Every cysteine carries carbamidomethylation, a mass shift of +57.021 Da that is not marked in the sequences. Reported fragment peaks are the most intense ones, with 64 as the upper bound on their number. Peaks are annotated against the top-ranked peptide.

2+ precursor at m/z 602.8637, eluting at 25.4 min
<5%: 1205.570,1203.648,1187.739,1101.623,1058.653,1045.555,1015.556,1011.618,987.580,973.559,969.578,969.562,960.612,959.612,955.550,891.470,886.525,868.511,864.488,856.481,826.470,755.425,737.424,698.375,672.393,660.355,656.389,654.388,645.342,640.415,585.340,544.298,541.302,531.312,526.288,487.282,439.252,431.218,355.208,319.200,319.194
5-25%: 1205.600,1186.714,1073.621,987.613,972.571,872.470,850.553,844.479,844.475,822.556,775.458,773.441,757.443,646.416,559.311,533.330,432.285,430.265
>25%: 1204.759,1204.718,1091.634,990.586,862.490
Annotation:
y3 319.200
y4 432.285
y5 533.330
y6 646.416
y7 775.458
y8 862.490
y9 990.586
y10 1091.634
b4 430.265
b5 559.311
b6 672.393
b7 773.441
b8 886.525
b9 987.580
y7-H2O 757.443
y8-H2O 844.479
y9-H2O 972.571
y9-NH3 973.559
y9-NH3++ 487.282
y10-H2O 1073.621
b5-H2O 541.302
b6-H2O 654.388
b7-H2O 755.425
b8-H2O 868.511
b9-H2O 969.562
a5 531.312
p 1204.718
internal SELT 431.218
Best candidate: ITKSELTLTAK, probability 99%
Molecular formula: C53H97N13O18
Monoisotopic mass: 1203.7075 Da
Precursor mass error: +4.5 ppm
Probably co-isolated: SRVILAPLHAK, charge 2, m/z 602.88; its peaks: y3 355.208, b6 640.415, b8 850.553, b9 987.613, b10 1058.653

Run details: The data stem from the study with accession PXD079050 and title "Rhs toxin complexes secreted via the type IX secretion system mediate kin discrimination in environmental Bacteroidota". The sample was obtained from Chryseobacterium nematophagum. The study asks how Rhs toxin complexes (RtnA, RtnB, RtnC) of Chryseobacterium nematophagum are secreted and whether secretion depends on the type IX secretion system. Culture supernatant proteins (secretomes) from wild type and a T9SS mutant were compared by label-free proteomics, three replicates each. Proteolysis: trypsin. Spectra were acquired on timsTOF HT.